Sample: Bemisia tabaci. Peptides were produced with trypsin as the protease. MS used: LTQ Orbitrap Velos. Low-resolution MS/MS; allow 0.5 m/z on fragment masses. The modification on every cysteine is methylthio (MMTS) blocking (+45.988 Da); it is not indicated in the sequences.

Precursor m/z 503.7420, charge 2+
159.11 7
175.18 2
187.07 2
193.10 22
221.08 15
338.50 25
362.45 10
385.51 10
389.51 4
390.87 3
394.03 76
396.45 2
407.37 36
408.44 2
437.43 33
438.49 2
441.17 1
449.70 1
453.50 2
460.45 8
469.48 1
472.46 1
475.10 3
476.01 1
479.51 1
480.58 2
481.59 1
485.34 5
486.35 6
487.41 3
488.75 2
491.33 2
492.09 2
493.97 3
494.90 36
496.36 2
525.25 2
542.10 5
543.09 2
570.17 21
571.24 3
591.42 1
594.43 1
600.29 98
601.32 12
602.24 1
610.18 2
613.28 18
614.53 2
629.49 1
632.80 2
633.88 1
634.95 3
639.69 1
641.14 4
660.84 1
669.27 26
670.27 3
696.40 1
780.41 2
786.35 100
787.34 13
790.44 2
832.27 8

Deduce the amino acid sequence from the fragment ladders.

The precursor at m/z 503.7420 with charge 2+ has a neutral mass of 1005.469 Da.

The y ladder begins at 19.018 (water plus a proton) and is read from the C-terminus:
y1 175.18: +156.16 = R
y? 600.29: +425.11 = residues left unassigned
y? 786.35: +186.06 = W
Spacing between the final y ion and MH+: 220.13 = a gap (could be A + C(+45.99), or G + Y, in either order)

In the b series, reading runs from the N-terminus and begins at a proton (1.007):
b2 221.08: +220.07 = a gap (could be A + C(+45.99), or G + Y, in either order)
b4 570.17: +349.09 = a gap (could be W + Y, in either order)
b5 669.27: +99.10 = V
b6 832.27: +163.00 = Y
End of the b ladder to MH+ - H2O: 156.20 = R

Between the cleavages of b 570.17 and y 600.29, by the precursor mass: 162.98 = Y

Reading, N- to C-terminus: <gap 220.07>WYVYR (unresolved stretches are given as masses).

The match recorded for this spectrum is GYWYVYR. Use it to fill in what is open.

220.07 Da is GY, whose residues add up to 220.085.
The whole peptide comes to 1005.471 Da, against 1005.469 measured.

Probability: 99%
Assignments: immonium W at 159.11, y1 at 175.18, a2 at 193.10, b2 at 221.08, y5++ at 394.03, precursor-H2O++ at 494.90, b4 at 570.17, b4 M+1 at 571.24, y4 at 600.29, y4 M+1 at 601.32, b5 at 669.27, b5 M+1 at 670.27, y5 at 786.35, y5 M+1 at 787.34, b6 at 832.27